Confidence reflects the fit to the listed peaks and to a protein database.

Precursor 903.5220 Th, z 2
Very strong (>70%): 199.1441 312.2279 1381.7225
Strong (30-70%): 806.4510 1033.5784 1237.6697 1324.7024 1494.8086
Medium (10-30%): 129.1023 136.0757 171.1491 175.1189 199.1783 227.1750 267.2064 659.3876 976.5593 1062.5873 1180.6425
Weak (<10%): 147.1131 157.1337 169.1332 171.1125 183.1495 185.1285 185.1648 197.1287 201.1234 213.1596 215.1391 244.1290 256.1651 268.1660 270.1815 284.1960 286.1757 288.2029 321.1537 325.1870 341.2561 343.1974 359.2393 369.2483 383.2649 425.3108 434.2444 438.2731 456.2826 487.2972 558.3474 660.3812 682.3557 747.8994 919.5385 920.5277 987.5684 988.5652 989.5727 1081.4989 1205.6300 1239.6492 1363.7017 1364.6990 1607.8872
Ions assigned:
| m/z | ion |
|---|---|
| 175.12 | y1 |
| 288.20 | y2 |
| 359.24 | y3 |
| 487.30 | y4 |
| 659.39 | y6 |
| 806.45 | y7 |
| 919.54 | y8 |
| 976.56 | y9 |
| 1033.58 | y10 |
| 1180.64 | y11 |
| 1237.67 | y12 |
| 1324.70 | y13 |
| 1381.72 | y14 |
| 1494.81 | y15 |
| 747.90 | y15^2+ |
| 1607.89 | y16 |
| 199.14 | b2 |
| 312.23 | b3 |
| 425.31 | b4 |
| 1363.70 | y14-18 |
| 1364.70 | y14-17 |
| 682.36 | y14-18^2+ |
| 171.15 | a2 |
| 157.13 | internal-AL-28 |
| 171.11 | internal-IG |
| 185.13 | internal-AL |
| 185.16 | internal-VI-28 |
| 199.18 | internal-II-28 |
| 213.16 | internal-VI |
| 227.18 | internal-II |
| 284.20 | internal-IIG |
| 383.26 | internal-VIIG |
Suggested sequence: VVIIGSGFGGLFTAQALR, 90%
Modified residues: none; Formula: C84H136N22O22; Matched intensity: 78%; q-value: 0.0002; Taxon: Frankia alni; Measured neutral mass: 1805.029 Da

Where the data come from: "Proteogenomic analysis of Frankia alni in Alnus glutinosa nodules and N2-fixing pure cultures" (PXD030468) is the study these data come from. The sample material stems from Frankia alni. Experimental condition: strain: ACN14a. The protease here was trypsin. Note that the instrument was Q Exactive HF.